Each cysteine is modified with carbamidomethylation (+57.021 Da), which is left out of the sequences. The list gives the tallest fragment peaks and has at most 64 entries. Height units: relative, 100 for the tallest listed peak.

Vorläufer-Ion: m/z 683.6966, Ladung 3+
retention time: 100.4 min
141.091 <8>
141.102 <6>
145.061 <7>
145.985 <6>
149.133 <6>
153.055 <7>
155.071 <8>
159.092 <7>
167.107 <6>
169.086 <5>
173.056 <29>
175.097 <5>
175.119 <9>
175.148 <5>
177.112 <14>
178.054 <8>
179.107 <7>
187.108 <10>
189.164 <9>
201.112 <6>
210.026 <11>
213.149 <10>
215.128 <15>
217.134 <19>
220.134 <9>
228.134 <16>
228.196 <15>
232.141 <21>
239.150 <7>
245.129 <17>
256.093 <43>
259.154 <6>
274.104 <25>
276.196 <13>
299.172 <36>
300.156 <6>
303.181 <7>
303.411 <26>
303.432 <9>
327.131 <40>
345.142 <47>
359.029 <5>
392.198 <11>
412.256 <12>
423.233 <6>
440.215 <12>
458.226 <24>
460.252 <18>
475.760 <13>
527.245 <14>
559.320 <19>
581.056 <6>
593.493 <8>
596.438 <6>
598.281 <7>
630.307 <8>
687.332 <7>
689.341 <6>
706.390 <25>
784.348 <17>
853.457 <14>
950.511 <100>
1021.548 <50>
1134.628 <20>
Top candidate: (+43.01)-ETALSAADLIAPFFVVEGR (fairly high)
Monoisotopic mass: 2048.0579 Da | Explained intensity: 63% | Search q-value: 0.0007 | Observed mass: 2048.068 Da | Order not fixed by the main ion series: S5-A7, D8-L9, V16-E17
Labelled peaks:
145.061  a1+
173.056  b1+
175.119  y1+
217.134  internal PF-CO
232.141  y2+
245.129  internal PF
256.093  b2-H2O+
274.104  b2+
300.156  internal ADL
327.131  b3-H2O+
345.142  b3+
392.198  internal PFF
440.215  b4-H2O+
458.226  b4+
460.252  y4+
475.760  y8++
527.245  b5-H2O+
559.320  y5+
598.281  b6-H2O+
687.332  b7+
706.390  y6+
784.348  b8-H2O+
853.457  y7+
950.511  y8+
1021.548  y9+
1134.628  y10+

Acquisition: Species of origin: Candidatus Nitrospira inopinata. The digesting enzyme was trypsin. MS instrument: Q Exactive HF | fragmentation: HCD.